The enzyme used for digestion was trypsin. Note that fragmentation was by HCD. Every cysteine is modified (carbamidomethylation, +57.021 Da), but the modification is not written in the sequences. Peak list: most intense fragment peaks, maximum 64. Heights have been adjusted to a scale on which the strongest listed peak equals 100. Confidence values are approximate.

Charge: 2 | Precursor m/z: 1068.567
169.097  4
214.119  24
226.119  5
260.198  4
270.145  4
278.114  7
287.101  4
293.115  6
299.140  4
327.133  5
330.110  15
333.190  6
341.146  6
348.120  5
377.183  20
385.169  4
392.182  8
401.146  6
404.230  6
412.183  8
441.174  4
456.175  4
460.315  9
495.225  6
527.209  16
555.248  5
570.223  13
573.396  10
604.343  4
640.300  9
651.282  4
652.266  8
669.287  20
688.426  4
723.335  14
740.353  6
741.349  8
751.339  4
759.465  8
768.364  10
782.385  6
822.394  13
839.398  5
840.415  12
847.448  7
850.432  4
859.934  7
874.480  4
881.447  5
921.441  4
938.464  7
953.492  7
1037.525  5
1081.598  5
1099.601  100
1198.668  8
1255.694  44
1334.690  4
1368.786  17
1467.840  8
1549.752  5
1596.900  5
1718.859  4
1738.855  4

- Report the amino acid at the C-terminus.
  Lysine (K)

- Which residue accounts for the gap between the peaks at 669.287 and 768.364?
  Subtraction gives 99.077, which matches the residue mass of valine (V) (99.068).

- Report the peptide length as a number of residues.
  Its length is 19 residues.

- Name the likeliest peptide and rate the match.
  VNYYEVLGVPQDADLTVIK
Probability correct: 99%

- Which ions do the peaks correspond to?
  1099.601,y10+
1255.694,y12+
214.119,b2+
669.287,b5+
377.183,b3+
1368.786,y13+
527.209,internal-PQDAD
570.223,internal-NYYE
573.396,y5+
768.364,b6+
640.300,internal-PQDADL
460.315,y4+
392.182,internal-YEV
652.266,b5-NH3+
1198.668,y11+
412.183,internal-PQDA
759.465,y7+
1467.840,y14+
938.464,b8+
953.492,y17-NH3++
278.114,internal-NY
341.146,internal-PQD
293.115,internal-YE
555.248,internal-YYEV
1081.598,y10-H2O+
1037.525,b9+
1596.900,y15+
226.119,internal-PQ
881.447,b7+
327.133,internal-YY
299.140,internal-YY-CO
751.339,b6-NH3+
921.441,b8-NH3+
456.175,internal-YYE
688.426,y6+
651.282,b5-H2O+
874.480,y8+
260.198,y2+

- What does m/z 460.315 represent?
  It is y4+ at m/z 460.315: the last 4 residues (TVIK), charge 1+.